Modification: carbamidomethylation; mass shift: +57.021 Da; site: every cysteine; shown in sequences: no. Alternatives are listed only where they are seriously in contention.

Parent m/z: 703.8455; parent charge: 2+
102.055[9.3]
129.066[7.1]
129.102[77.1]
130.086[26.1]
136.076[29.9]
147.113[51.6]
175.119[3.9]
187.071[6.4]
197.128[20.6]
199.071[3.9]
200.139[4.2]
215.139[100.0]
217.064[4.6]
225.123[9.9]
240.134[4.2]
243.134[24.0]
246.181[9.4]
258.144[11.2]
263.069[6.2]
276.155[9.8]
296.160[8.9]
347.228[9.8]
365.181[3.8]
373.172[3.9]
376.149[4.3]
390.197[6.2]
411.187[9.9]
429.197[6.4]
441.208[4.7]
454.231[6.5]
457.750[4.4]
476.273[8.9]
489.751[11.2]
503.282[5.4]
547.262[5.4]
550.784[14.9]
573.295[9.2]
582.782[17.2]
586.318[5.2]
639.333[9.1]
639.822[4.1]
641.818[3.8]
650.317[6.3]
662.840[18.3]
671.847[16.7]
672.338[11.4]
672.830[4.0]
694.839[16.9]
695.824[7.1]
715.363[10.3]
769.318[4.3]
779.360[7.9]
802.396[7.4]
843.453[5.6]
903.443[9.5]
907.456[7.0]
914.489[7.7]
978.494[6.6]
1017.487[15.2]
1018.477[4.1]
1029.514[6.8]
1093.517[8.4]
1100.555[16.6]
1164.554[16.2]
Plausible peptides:
- EIADAKEM(+15.99)LNEK | secure, 99%
PTMs: oxidation on M8
Calculated monoisotopic mass: 1405.6759 Da
Bonds covered: 10 of 11
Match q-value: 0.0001
Protein: Peptide chain release factor 1 (prfA, A3DIL4)
Species: Acetivibrio thermocellus
Explained peaks:
102.055[9.3] = a1
129.066[7.1] = none
129.102[77.1] = y1-H2O
130.086[26.1] = y1-NH3
136.076[29.9] = none
147.113[51.6] = y1
175.119[3.9] = none
187.071[6.4] = int. AD
197.128[20.6] = none
199.071[3.9] = none
200.139[4.2] = int. AK
215.139[100.0] = a2
217.064[4.6] = none
225.123[9.9] = b2-H2O
240.134[4.2] = none
243.134[24.0] = b2
246.181[9.4] = none
258.144[11.2] = y2-H2O
263.069[6.2] = none
276.155[9.8] = y2
296.160[8.9] = b3-H2O
347.228[9.8] = none
365.181[3.8] = none
373.172[3.9] = y3-NH3
376.149[4.3] = none
390.197[6.2] = y3
411.187[9.9] = b4-H2O
429.197[6.4] = b4
441.208[4.7] = none
454.231[6.5] = y7++
457.750[4.4] = y8-CH4SO++
476.273[8.9] = none
489.751[11.2] = y8++
503.282[5.4] = y4
547.262[5.4] = y9++
550.784[14.9] = y10-CH4SO++
573.295[9.2] = none
582.782[17.2] = y10++
586.318[5.2] = y5-CH4SO
639.333[9.1] = none
639.822[4.1] = none
641.818[3.8] = none
650.317[6.3] = y5
662.840[18.3] = none
671.847[16.7] = prec-CH4SO++
672.338[11.4] = none
672.830[4.0] = none
694.839[16.9] = prec-H2O++
695.824[7.1] = none
715.363[10.3] = y6-CH4SO
769.318[4.3] = none
779.360[7.9] = y6
802.396[7.4] = none
843.453[5.6] = y7-CH4SO
903.443[9.5] = none
907.456[7.0] = y7
914.489[7.7] = y8-CH4SO
978.494[6.6] = y8
1017.487[15.2] = b9
1018.477[4.1] = none
1029.514[6.8] = y9-CH4SO
1093.517[8.4] = y9
1100.555[16.6] = y10-CH4SO
1164.554[16.2] = y10

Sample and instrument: The sample: organism: SEM1b microbial consortium (Ruminiclostridium thermocellum, Coprothermobacter proteolyticus, Methanothermobacter thermautotrophicus and others); material: cells from culture; medium: spruce cellulose medium; time: 23 h. Peptides were generated by digestion with trypsin. The fragmentation method was HCD, and the measurements were made on Q Exactive.